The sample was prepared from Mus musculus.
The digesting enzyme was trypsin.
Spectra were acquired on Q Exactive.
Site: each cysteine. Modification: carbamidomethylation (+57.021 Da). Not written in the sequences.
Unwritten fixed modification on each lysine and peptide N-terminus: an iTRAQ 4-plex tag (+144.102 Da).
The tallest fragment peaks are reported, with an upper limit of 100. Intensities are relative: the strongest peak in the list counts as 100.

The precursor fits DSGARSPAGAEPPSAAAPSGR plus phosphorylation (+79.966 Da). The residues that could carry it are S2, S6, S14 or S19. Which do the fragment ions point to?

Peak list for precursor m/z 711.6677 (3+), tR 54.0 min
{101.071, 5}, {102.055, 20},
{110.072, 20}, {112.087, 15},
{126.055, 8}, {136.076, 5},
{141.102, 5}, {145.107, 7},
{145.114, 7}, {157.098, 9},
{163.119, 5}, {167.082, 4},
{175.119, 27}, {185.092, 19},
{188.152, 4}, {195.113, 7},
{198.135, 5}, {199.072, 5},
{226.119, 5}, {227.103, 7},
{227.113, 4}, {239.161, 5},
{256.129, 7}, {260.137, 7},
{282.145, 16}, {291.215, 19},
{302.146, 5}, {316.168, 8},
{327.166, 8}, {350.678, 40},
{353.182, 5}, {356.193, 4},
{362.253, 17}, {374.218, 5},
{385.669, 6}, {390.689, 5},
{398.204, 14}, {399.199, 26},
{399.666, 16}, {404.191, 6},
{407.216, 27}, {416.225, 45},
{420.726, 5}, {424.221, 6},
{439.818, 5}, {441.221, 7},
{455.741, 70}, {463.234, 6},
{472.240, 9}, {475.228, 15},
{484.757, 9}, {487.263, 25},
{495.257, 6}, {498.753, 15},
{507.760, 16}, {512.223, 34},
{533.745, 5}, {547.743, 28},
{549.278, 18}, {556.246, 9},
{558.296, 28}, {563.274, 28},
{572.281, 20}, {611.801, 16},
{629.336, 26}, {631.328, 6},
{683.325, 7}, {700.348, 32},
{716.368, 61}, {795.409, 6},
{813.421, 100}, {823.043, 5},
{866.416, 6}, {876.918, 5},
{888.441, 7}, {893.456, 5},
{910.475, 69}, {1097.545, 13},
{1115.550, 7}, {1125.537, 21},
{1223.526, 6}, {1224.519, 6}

A modification at S6 accounts for b5^2 at 316.168, b4 at 475.228 and b5 at 631.328, whereas one at S2 does not. y10^2 at 455.741, y9 at 813.421 and y10 at 910.475 will fit S6 but will not fit S14. y10^2 at 455.741, y9 at 813.421 and y10 at 910.475: consistent with S6, not with S19. The site turns out to be S6: DSGARS(+79.97)PAGAEPPSAAAPSGR.

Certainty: confident, 99%
Annotation:
- Imm-E, 102.055
- Imm-R-17, 112.087
- int. PS-28, 157.098
- int. PS-18, 167.082
- y1, 175.119
- int. PS, 185.092
- int. PP, 195.113
- int. PAG, 226.119
- int. EP, 227.103
- int. PSA, 256.129
- b1, 260.137
- int. PPS, 282.145
- y3-17, 302.146
- b5^2, 316.168
- int. PSAA, 327.166
- b6-98^2, 350.678
- int. PPSA, 353.182
- y9-18^2, 398.204
- y4-17, 399.199
- b6^2, 399.666
- b3, 404.191
- y9^2, 407.216
- y4, 416.225
- int. PPSAA, 424.221
- y10^2, 455.741
- b9-98^2, 463.234
- b4, 475.228
- y5, 487.263
- int. PPSAAA, 495.257
- b10-98^2, 498.753
- b9^2, 512.223
- b10^2, 547.743
- y6, 558.296
- b11-98^2, 563.274
- b12-98^2, 611.801
- y7, 629.336
- b5, 631.328
- b6-98, 700.348
- y8, 716.368
- y9-18, 795.409
- y9, 813.421
- y20-98^2, 888.441
- y10-17, 893.456
- y10, 910.475
- b11-98, 1125.537
- b11, 1223.526